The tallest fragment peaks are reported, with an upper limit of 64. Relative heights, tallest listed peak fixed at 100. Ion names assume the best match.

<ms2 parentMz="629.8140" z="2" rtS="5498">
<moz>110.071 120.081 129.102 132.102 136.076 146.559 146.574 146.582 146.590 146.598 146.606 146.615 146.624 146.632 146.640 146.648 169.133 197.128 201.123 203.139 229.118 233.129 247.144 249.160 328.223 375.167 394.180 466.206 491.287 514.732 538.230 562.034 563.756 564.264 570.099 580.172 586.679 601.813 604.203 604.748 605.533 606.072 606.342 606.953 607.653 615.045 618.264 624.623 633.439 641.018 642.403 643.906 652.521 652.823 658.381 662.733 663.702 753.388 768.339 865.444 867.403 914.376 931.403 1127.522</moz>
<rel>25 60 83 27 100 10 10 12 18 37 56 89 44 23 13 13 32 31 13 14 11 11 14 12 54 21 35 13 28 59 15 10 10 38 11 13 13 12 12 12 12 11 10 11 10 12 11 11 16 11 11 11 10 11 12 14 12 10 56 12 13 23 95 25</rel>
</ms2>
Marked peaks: 132.102 is y1, 328.223 is y3, 491.287 is y4, 865.444 is y7, 247.144 is b2, 394.180 is b3, 768.339 is b6, 931.403 is b7, 1127.522 is b9, 867.403 is b7-CH4SO, 914.376 is b7-NH3, 375.167 is internal-PYN, 538.230 is internal-PYNY, 120.081 is F immonium, 136.076 is Y immonium
Putative peptide: FVM(ox)PYNYPVL (99%)
Chemical formula: C62H87N11O15S | Calculated mass: 1257.6104 Da | Bond coverage: 5 of 9 | Measured neutral mass: 1257.613 Da | Stretches of unproven order: F1-V2, P4-N6, P8-V9

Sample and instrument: Organism: Homo sapiens. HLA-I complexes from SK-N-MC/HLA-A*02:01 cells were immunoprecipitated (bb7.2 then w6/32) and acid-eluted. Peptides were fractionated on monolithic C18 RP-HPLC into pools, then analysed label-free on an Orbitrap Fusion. The peptides under study were measured in the absence of a protease digestion step. Data were collected with HCD fragmentation on Orbitrap Fusion.